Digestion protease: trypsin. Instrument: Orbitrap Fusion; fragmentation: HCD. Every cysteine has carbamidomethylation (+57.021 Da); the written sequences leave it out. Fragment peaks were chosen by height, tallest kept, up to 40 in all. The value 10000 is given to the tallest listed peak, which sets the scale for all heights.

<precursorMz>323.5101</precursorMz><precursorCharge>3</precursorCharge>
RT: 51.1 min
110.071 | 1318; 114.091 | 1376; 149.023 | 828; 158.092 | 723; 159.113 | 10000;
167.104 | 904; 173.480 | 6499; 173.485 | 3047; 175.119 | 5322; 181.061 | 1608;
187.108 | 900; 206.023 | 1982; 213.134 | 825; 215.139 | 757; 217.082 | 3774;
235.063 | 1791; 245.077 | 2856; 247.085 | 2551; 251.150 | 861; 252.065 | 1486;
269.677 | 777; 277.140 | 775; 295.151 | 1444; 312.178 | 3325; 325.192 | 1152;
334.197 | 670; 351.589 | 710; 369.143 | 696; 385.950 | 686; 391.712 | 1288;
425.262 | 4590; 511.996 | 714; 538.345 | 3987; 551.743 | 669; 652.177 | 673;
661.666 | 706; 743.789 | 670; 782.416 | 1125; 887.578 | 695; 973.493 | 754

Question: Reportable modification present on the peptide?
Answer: No modification to report.

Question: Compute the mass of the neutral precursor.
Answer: The neutral mass is 967.508 Da, from (m/z − 1.00728) × 3.

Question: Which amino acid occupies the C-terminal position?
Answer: Arginine (R)

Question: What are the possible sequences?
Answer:
  SVDELLHR (almost certain, 99%)

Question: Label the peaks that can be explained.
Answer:
ion	m/z
y1 +R	175.119
y2 +H	312.178
y3 +L	425.262
y3^2	213.134
y4 +L	538.345
y4^2	269.677
y5^2 +E	334.197
y6 +D	782.416
y6^2	391.712
b2 +SV	187.108
y1-NH3	158.092
y2-NH3	295.151
y5-H2O^2	325.192
a2	159.113
int DE-CO	217.082
int DE	245.077
int LH	251.150
immonium H	110.071

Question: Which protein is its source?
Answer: Uncharacterized protein (CHLRE_13g563150v5, A8HR93), residues 131 to 138.

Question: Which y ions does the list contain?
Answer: y1, y2, y3, y4, y5 and y6.

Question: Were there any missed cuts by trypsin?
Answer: None.